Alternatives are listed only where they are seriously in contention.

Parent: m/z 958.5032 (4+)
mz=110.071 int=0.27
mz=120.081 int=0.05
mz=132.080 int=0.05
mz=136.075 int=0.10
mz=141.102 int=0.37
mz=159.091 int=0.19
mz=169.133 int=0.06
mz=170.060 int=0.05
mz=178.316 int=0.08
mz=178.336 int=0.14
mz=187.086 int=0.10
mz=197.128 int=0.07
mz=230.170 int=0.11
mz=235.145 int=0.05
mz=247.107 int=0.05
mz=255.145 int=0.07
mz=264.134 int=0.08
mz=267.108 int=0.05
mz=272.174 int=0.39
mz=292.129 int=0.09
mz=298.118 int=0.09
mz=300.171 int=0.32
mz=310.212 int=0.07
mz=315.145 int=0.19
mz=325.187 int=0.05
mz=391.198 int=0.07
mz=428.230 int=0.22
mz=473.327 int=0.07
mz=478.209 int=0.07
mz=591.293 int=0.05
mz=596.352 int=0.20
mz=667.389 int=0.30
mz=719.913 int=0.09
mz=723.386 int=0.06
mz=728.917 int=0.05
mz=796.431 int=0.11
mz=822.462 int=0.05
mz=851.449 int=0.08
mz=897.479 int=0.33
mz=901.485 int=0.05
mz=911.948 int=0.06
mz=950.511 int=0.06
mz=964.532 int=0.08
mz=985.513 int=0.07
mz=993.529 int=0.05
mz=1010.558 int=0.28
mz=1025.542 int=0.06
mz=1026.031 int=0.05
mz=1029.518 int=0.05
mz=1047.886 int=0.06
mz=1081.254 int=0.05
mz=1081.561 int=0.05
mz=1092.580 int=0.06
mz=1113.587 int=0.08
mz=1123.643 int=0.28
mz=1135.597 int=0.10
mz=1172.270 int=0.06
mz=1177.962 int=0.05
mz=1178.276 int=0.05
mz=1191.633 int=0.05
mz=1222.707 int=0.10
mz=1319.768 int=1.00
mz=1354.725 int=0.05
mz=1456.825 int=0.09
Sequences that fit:
- IWQYVYSK[+229.1629]DQLQTFSEEHPVLLTEAPLNPR - near certain
Modified residues: a TMT 6/10/11-plex tag on K8; Molecular formula: C174[13C]4H269N42[15N]O51; Mass error: -1.2 ppm; Stretches of unproven order: I1-W2, S7-Q12, T13-F14, S15-E17, P26-N28, P29-R30
Peak annotations:
mz=110.071 int=0.27 H immonium
mz=120.081 int=0.05 F immonium
mz=132.080 int=0.05 unknown
mz=136.075 int=0.10 Y immonium
mz=141.102 int=0.37 unknown
mz=159.091 int=0.19 W immonium
mz=169.133 int=0.06 PV-CO internal
mz=170.060 int=0.05 unknown
mz=178.316 int=0.08 unknown
mz=178.336 int=0.14 unknown
mz=187.086 int=0.10 unknown
mz=197.128 int=0.07 PV internal
mz=230.170 int=0.11 cleaved tag
mz=235.145 int=0.05 unknown
mz=247.107 int=0.05 unknown
mz=255.145 int=0.07 y2-NH3
mz=264.134 int=0.08 QY-CO internal
mz=267.108 int=0.05 EH internal
mz=272.174 int=0.39 y2
mz=292.129 int=0.09 QY internal
mz=298.118 int=0.09 unknown
mz=300.171 int=0.32 b2
mz=310.212 int=0.07 PVL internal
mz=315.145 int=0.19 WQ internal
mz=325.187 int=0.05 PLN internal
mz=391.198 int=0.07 QYV internal
mz=428.230 int=0.22 b3
mz=473.327 int=0.07 unknown
mz=478.209 int=0.07 WQY internal
mz=591.293 int=0.05 b4
mz=596.352 int=0.20 y5
mz=667.389 int=0.30 y6
mz=719.913 int=0.09 y13-H2O²⁺
mz=723.386 int=0.06 YSK[+229.1629]D internal
mz=728.917 int=0.05 y13²⁺
mz=796.431 int=0.11 y7
mz=822.462 int=0.05 unknown
mz=851.449 int=0.08 unknown
mz=897.479 int=0.33 y8
mz=901.485 int=0.05 y16²⁺
mz=911.948 int=0.06 unknown
mz=950.511 int=0.06 unknown
mz=964.532 int=0.08 unknown
mz=985.513 int=0.07 unknown
mz=993.529 int=0.05 y24³⁺
mz=1010.558 int=0.28 y9
mz=1025.542 int=0.06 y18²⁺
mz=1026.031 int=0.05 unknown
mz=1029.518 int=0.05 unknown
mz=1047.886 int=0.06 y25³⁺
mz=1081.254 int=0.05 unknown
mz=1081.561 int=0.05 unknown
mz=1092.580 int=0.06 unknown
mz=1113.587 int=0.08 unknown
mz=1123.643 int=0.28 y10
mz=1135.597 int=0.10 unknown
mz=1172.270 int=0.06 unknown
mz=1177.962 int=0.05 unknown
mz=1178.276 int=0.05 unknown
mz=1191.633 int=0.05 unknown
mz=1222.707 int=0.10 y11
mz=1319.768 int=1.00 y12
mz=1354.725 int=0.05 unknown
mz=1456.825 int=0.09 y13

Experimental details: Species of origin: Homo sapiens. Recorded for this sample: material: cultured cells. The protease used was trypsin. These are HCD spectra acquired on Orbitrap Fusion Lumos.